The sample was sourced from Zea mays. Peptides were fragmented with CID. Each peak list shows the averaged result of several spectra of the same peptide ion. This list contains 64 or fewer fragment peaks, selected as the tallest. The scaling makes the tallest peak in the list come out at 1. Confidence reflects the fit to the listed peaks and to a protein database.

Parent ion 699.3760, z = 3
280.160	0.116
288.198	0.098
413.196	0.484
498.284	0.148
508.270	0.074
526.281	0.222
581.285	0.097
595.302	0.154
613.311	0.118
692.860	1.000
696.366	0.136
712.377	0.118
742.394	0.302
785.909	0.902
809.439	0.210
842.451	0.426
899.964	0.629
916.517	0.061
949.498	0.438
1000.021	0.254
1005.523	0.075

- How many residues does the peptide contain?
  19 residues long.

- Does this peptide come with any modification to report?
  No, none.

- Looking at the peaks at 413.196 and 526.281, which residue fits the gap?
  With a residue mass of 113.084, leucine or isoleucine (L/I) matches the gap of 113.085.

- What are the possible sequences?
  PTVDISVPANADFVRPELR (high)

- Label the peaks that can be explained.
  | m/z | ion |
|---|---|
| 288.20 | y2 |
| 916.52 | y7 |
| 692.86 | y12++ |
| 742.39 | y13++ |
| 785.91 | y14++ |
| 842.45 | y15++ |
| 899.96 | y16++ |
| 949.50 | y17++ |
| 1000.02 | y18++ |
| 413.20 | b4 |
| 526.28 | b5 |
| 613.31 | b6 |
| 712.38 | b7 |
| 280.16 | b3-H2O |
| 508.27 | b5-H2O |
| 595.30 | b6-H2O |
| 498.28 | a5 |

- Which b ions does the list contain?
  b4, b5, b6 and b7.

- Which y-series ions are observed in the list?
  y2, y7, y12, y13, y14, y15, y16, y17 and y18.

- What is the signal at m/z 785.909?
  The annotation at m/z 785.909 is y14++, which stands for the last 14 residues (SVPANADFVRPELR), charge 2+.

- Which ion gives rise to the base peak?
  The signal at m/z 692.860 corresponds to y12++, namely the last 12 residues (PANADFVRPELR), charge 2+.